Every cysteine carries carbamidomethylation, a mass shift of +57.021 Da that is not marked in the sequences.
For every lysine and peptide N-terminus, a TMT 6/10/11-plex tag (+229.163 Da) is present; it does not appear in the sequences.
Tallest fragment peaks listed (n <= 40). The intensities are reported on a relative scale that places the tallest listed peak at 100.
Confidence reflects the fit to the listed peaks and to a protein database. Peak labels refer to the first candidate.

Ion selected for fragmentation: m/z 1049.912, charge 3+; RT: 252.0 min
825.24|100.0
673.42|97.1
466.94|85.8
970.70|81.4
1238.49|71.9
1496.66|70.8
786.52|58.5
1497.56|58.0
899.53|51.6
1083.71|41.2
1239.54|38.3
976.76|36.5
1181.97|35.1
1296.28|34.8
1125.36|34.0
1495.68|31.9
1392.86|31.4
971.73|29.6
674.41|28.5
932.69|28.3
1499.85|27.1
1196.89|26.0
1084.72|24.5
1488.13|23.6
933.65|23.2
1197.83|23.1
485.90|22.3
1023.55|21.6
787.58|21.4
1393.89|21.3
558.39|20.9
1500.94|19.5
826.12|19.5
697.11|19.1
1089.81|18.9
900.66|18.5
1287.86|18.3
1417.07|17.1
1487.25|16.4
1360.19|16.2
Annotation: 466.94: y6²⁺, 485.90: b7²⁺, 558.39: b3, 673.42: b4, 674.41: b4 isotope, 697.11: y10²⁺, 786.52: b5, 787.58: b5 isotope, 825.24: y12²⁺, 899.53: b6, 900.66: b6 isotope, 932.69: y6, 970.70: b7, 971.73: b7 isotope, 976.76: y15²⁺, 1083.71: b8, 1084.72: b8 isotope, 1089.81: y17²⁺, 1125.36: y18²⁺, 1181.97: y19²⁺, 1196.89: b9, 1197.83: b9 isotope, 1238.49: y20²⁺, 1360.19: y22²⁺, 1392.86: y10, 1393.89: y10 isotope, 1487.25: b23²⁺, 1499.85: b12, 1500.94: b12 isotope
Call: SLQDIIAILGMDE[Methyl]LSEEDKLTVSR [65%] / SLQDIIAILGMDELSE[Methyl]EDKLTVSR [10%] / SLQDIIAILGMDELSEE[Methyl]DKLTVSR [10%] / other [15%]
Source protein: ATP synthase F(1) complex catalytic subunit beta, mitochondrial (Atp5f1b, P56480)
Location: 433-456
Observed mass: 3146.714 Da

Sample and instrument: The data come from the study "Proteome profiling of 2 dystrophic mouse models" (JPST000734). Biological source: Mus musculus. Recorded for this sample: strain: C57BL/6 background; material: tibialis anterior muscle; health: mixed: healthy and Duchenne muscular dystrophy models; time: 16 weeks of age; multiplexed genotypes: wild type, mdx, mdx52 (3 mice each). Proteolytic enzyme: trypsin. For these measurements the instrument was Q Exactive and fragmentation was done by CID. The fragment scans are low resolution (about ±0.5 m/z).